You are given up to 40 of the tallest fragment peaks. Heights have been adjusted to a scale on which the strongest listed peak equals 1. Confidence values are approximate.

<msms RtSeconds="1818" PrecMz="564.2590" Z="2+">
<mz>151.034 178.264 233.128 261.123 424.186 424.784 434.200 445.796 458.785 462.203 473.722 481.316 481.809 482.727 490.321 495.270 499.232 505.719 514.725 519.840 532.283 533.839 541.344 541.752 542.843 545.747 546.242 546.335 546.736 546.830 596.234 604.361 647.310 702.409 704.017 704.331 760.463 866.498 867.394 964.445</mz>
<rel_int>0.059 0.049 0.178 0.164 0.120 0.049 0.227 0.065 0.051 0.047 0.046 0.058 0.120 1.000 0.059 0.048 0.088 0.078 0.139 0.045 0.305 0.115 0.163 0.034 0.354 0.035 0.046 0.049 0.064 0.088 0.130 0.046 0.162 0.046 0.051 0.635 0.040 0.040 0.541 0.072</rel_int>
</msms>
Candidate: YPYGDGNRSV
Match confidence: very high
Modified residues: none; Chemical formula: C49H70N14O17; Precursor error: -0.8 ppm; Matched intensity: 65%; Bond coverage: 7 of 9; Protein: BAG family molecular chaperone regulator 4 (BAG4, O95429); Position in protein: 220-229; Taxon: Homo sapiens; Residues whose order the peaks leave open: G6-R8
Marked peaks:
| m/z | ion |
|---|---|
| 233.128 | a(2) |
| 261.123 | b(2) |
| 424.186 | b(3) |
| 434.200 | y(8)++ |
| 462.203 | b(8)++ |
| 473.722 | y(9)-H2O++ |
| 482.727 | y(9)++ |
| 505.719 | b(9)++ |
| 532.283 | y(5) |
| 596.234 | b(5) |
| 647.310 | y(6) |
| 704.331 | y(7) |
| 867.394 | y(8) |
| 964.445 | y(9) |

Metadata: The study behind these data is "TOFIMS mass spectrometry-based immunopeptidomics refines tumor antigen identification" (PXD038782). Organism(s): Homo sapiens. Sample conditions: extract: HLA ligand immunoaffinity purification; method: Orbitrap Fusion Lumos DDA. No enzymatic digestion preceded the measurement of these peptides. Precursors were fragmented using CID.